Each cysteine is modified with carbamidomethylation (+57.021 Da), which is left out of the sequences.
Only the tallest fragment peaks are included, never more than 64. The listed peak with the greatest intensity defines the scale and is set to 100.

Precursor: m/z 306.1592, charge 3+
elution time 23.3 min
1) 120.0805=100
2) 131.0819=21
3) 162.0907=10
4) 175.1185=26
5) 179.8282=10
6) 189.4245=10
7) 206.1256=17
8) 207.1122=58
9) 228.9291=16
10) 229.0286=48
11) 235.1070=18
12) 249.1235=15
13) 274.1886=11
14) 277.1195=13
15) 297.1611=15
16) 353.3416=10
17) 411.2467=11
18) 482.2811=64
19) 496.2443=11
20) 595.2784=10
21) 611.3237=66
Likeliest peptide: ASFEAHVR
Estimated confidence: 0.99
Also possible: -
Theoretical neutral mass: 915.4563 Da
Precursor error: -0.5 ppm
Matched intensity: 78%
Bonds covered: 5 of 7
Fragment annotation: 175.1185 = y1, 274.1886 = y2, 411.2467 = y3, 206.1256 = y3(2+), 482.2811 = y4, 611.3237 = y5, 297.1611 = y5-H2O(2+), 131.0819 = a2, 207.1122 = internal-SF-CO, 235.1070 = internal-SF, 249.1235 = internal-FE-CO, 277.1195 = internal-FE, 120.0805 = imm F

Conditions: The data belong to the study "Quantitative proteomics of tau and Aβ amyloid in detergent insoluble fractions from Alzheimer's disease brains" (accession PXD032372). Taxon: Homo sapiens. Experimental condition: material: frontal cortex; clinical group: Alzheimer's disease. Protease used: trypsin. The fragmentation method was HCD, and the measurements were made on Orbitrap Eclipse.